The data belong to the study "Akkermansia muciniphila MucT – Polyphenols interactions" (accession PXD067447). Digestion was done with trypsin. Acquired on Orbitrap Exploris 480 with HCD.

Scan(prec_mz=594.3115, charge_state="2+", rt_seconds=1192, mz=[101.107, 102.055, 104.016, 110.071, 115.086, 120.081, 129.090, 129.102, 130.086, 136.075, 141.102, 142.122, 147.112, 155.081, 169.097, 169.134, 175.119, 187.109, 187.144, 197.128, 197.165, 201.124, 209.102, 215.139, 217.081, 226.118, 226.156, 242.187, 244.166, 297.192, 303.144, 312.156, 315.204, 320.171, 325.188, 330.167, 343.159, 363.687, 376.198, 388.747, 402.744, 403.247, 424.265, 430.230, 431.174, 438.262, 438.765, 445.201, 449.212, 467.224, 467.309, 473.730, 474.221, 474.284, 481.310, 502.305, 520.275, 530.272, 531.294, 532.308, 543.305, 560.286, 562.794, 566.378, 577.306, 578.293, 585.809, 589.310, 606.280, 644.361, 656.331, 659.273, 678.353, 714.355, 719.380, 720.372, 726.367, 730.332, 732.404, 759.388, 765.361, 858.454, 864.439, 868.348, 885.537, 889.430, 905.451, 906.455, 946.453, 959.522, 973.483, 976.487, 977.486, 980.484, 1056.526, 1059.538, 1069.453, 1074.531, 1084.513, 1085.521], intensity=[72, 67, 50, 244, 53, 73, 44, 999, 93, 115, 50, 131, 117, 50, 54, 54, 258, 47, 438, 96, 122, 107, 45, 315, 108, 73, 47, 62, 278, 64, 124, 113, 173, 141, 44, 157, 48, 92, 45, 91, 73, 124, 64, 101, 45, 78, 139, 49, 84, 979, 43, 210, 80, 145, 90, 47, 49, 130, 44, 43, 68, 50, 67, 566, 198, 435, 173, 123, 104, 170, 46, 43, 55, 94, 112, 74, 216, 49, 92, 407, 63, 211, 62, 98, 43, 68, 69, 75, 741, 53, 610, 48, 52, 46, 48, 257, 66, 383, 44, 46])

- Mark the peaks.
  {"147.11": "y1", "244.17": "y2", "315.20": "y3", "430.23": "y4", "644.36": "y6", "759.39": "y7", "858.45": "y8", "973.48": "y9", "1074.53": "y10", "215.14": "b2", "330.17": "b3", "129.10": "y1-18", "130.09": "y1-17", "226.16": "y2-18", "297.19": "y3-18", "1056.53": "y10-18", "197.13": "b2-18", "312.16": "b3-18", "187.14": "a2", "431.17": "internal TDVD", "101.11": "imm. K"}

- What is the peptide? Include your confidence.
  ITDVDTLDAPK 0.99
Probably mixed in: KIGYHDWIR (2+), giving y1 175.12, b2 242.19, y3 474.28, y4 589.31, b6 714.36, y5 726.37, y6 889.43, y7 946.45, y8 1059.54